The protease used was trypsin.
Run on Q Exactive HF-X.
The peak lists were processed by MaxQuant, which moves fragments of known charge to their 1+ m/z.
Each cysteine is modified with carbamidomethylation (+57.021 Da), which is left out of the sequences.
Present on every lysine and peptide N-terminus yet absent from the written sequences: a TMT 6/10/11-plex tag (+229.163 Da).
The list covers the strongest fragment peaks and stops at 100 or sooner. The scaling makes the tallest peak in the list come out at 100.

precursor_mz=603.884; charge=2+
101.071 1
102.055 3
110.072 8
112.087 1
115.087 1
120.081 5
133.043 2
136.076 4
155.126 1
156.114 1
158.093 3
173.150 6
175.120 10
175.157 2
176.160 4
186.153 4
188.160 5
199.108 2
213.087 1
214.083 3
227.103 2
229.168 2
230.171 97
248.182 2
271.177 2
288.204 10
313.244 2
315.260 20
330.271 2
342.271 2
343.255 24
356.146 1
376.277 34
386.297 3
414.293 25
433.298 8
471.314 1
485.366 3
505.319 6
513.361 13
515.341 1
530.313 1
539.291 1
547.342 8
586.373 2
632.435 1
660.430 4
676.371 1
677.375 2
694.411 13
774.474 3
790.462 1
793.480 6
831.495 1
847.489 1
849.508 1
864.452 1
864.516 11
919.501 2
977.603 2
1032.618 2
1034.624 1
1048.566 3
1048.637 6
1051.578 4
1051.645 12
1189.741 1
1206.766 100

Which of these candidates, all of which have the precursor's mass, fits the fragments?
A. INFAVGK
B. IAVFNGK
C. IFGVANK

Answer: B
Matched b and y ions stand at 6 for A, 12 for B and 6 for C.

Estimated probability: 0.99
Identified fragments:
376.277 → y1
433.298 → y2
547.342 → y3
694.411 → y4
793.480 → y5
864.516 → y6
343.255 → b1
414.293 → b2
513.361 → b3
660.430 → b4
774.474 → b5
831.495 → b6
530.313 → y3-NH3
847.489 → y6-NH3
315.260 → a1
386.297 → a2
485.366 → a3
632.435 → a4
1206.766 → p
120.081 → immonium F
230.171 → whole tag